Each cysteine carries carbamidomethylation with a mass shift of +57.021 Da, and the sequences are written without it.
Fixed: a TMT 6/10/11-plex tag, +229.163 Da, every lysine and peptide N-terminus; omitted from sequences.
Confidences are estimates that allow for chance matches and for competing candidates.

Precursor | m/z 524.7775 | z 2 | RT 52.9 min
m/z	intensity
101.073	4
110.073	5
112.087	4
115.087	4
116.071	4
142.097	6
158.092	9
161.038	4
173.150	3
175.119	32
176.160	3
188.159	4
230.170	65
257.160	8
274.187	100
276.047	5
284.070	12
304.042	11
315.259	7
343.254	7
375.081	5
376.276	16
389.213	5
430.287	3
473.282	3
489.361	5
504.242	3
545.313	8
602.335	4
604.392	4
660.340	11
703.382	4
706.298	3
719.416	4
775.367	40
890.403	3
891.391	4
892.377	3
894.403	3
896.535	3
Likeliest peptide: ISDDN[+0.9840]VR
Estimated probability: 99%
Also possible: none close
Modifications: deamidation on N5
Chemical formula: C40[13C]4H74N11[15N]O17
Mass error: +0.5 ppm
Explained intensity: 70%
Cleavages seen: 6 of 6
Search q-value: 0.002
Source protein: Angiotensinogen (AGT, A0A8C0NFU3)
Species: Canis lupus
Neutral mass: 1047.540 Da
Residues the ladder does not order: none
Identified fragments: 112.087 immonium R-NH3 | 158.092 y1-NH3 | 175.119 y1 | 230.170 whole tag | 257.160 y2-NH3 | 274.187 y2 | 315.259 a1 | 343.254 b1 | 389.213 y3 | 430.287 b2 | 504.242 y4 | 545.313 b3 | 660.340 b4 | 706.298 y6 | 775.367 b5

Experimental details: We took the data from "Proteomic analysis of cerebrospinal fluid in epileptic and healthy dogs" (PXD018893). The sample was obtained from Canis lupus familiaris. Experimental condition: material: cerebrospinal fluid. For digestion, trypsin was used. Acquired on Q Exactive Plus.